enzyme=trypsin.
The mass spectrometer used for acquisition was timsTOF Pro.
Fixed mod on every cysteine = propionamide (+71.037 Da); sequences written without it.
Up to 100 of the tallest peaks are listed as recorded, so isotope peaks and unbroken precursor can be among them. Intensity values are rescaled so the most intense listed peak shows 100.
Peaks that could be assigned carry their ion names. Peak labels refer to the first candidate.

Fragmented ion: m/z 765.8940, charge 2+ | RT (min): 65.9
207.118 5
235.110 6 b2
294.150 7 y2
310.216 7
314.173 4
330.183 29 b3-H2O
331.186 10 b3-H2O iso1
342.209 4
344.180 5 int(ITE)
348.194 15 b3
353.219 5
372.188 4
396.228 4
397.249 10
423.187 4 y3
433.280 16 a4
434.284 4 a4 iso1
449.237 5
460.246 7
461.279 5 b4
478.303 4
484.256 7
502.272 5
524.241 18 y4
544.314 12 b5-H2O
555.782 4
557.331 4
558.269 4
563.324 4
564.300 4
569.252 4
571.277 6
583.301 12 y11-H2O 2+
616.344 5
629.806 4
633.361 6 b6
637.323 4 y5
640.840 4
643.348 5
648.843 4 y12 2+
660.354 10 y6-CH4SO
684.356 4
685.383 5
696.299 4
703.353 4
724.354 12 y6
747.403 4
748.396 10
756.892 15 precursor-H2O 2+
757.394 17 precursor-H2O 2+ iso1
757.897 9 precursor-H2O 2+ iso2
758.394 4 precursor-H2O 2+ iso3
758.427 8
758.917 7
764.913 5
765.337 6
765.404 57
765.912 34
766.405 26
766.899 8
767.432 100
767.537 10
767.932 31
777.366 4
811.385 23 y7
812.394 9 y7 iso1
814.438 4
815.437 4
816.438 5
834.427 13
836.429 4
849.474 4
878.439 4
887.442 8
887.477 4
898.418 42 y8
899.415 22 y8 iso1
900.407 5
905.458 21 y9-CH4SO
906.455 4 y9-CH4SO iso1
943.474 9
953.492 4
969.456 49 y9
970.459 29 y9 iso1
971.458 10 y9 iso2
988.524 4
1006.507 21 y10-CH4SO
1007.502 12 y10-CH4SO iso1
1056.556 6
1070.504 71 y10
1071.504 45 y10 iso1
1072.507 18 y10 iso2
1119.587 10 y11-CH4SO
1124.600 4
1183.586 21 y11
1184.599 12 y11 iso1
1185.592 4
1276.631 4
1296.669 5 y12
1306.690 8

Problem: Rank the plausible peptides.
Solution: FSLLTASSSITEM[+15.9949]K (very strong, 99%)

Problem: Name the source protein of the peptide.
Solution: Brefeldin A-inhibited guanine nucleotide-exchange protein 2 (ARFGEF2, Q9Y6D5), residues 951 to 964.

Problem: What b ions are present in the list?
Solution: b2, b3, b4 and b6.

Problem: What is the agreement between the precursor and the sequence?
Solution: From the calculated m/z, 765.8896, an error of +5.7 ppm follows.